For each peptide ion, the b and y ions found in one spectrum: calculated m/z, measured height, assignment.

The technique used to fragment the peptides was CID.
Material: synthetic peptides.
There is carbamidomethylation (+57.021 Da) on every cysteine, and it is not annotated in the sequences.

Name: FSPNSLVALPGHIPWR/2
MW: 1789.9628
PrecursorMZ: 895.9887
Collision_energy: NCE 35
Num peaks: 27
446.203 2 b4+
458.251 24 y3+
488.280 1 y8++
571.335 6 y4+
573.333 2 y10++
610.825 2 b12++
629.875 5 y11++
646.320 5 b6+
667.367 2 b13++
673.391 2 y12++
708.394 2 y5+
730.412 1 y13++
745.388 6 b7+
765.415 12 y6+
778.938 49 y14++
816.425 6 b8+
822.454 3 y15++
862.468 100 y7+
929.509 16 b9+
975.552 20 y8+
1026.562 2 b10+
1046.589 34 y9+
1145.658 20 y10+
1220.642 5 b12+
1258.742 3 y11+
1333.726 22 b13+
1345.774 1 y12+

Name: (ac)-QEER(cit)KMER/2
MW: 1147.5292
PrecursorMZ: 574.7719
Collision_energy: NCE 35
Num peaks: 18
175.119 8 y1+
282.152 2 y4++
300.119 6 b2+
304.162 6 y2+
360.695 4 y5++
425.216 5 y6++
429.162 21 b3+
435.202 22 y3+
487.716 2 b7++
489.737 18 y7++
563.297 100 y4+
586.247 1 b4+
714.342 1 b5+
720.382 12 y5+
845.382 3 b6+
849.425 7 y6+
974.425 9 b7+
978.467 13 y7+

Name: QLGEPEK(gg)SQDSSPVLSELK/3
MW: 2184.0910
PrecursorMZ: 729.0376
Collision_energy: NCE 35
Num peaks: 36
242.150 3 b2+
260.197 5 y2+
389.239 2 y3+
393.242 14 y7++
428.214 9 b4+
436.758 2 y8++
476.271 12 y4+
492.243 2 b8++
556.273 7 b9++
589.356 10 y5+
601.817 5 y11++
613.786 3 b10++
645.333 14 y12++
654.309 5 b6+
657.302 3 b11++
688.424 7 y6+
700.818 6 b12++
749.344 1 b13++
766.402 12 y13++
785.477 61 y7+
830.923 2 y14++
855.421 1 b15++
872.509 21 y8+
879.449 100 y15++
896.447 3 b7+
898.937 2 b16++
943.971 1 y16++
959.541 19 y9+
963.458 5 b17++
972.481 47 y17++
983.479 2 b8+
1020.000 1 b18++
1029.023 2 y18++
1074.568 23 y10+
1202.626 2 y11+
1289.658 3 y12+

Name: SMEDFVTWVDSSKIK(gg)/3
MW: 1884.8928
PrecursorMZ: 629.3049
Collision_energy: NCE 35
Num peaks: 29
187.624 2 y2++
219.080 11 b2+
261.156 26 y1+
295.187 4 y4++
338.703 4 y5++
348.122 8 b3+
374.240 17 y2+
396.217 7 y6++
445.751 13 y7++
463.149 8 b4+
502.335 22 y3+
538.790 31 y8++
589.367 46 y4+
610.218 63 b5+
638.848 5 y10++
676.399 23 y5+
709.286 22 b6+
712.383 10 y11++
756.837 11 b13++
769.896 21 y12++
791.426 44 y6+
810.334 13 b7+
813.379 31 b14++
834.417 100 y13++
890.494 15 y7+
899.938 8 y14++
996.413 14 b8+
1076.573 2 y8+
1095.482 3 b9+

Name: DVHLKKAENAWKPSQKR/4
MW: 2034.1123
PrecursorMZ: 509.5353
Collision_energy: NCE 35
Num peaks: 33
175.119 8 y1+
215.103 2 b2+
303.214 3 y2+
308.182 23 y5++
334.194 8 y8+++
352.162 14 b3+
361.221 5 b6++
372.230 5 y6++
431.272 5 y3+
438.902 3 y11+++
461.261 6 b8++
465.246 12 b4+
474.261 5 b12+++
481.600 100 y12+++
500.788 36 y8++
518.305 9 y4+
524.299 16 y13+++
535.623 5 b14+++
553.801 3 b10++
557.809 20 y9++
561.993 33 y14+++
593.341 3 b5+
607.680 67 y15+++
615.357 53 y5+
621.008 27 b16+++
622.331 8 y10++
640.702 2 y16+++
646.841 22 b11++
657.849 20 y11++
710.888 12 b12++
721.897 17 y12++
743.452 3 y6+
785.944 5 y13++

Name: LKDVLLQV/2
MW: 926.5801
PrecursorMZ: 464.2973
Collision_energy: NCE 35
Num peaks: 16
228.644 23 b4++
242.186 29 b2+
246.145 37 y2+
341.729 6 b6++
357.213 2 b3+
359.229 40 y3+
405.758 100 b7++
407.755 3 y7++
456.282 67 b4+
472.313 12 y4+
569.366 57 b5+
571.381 4 y5+
682.450 79 b6+
686.408 17 y6+
810.508 47 b7+
814.503 4 y7+

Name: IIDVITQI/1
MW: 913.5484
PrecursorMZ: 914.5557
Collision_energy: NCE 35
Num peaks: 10
342.202 10 b3+
361.208 5 y3+
441.271 42 b4+
474.292 9 y4+
554.355 51 b5+
573.361 3 y5+
655.403 29 b6+
688.388 3 y6+
783.461 100 b7+
801.472 2 y7+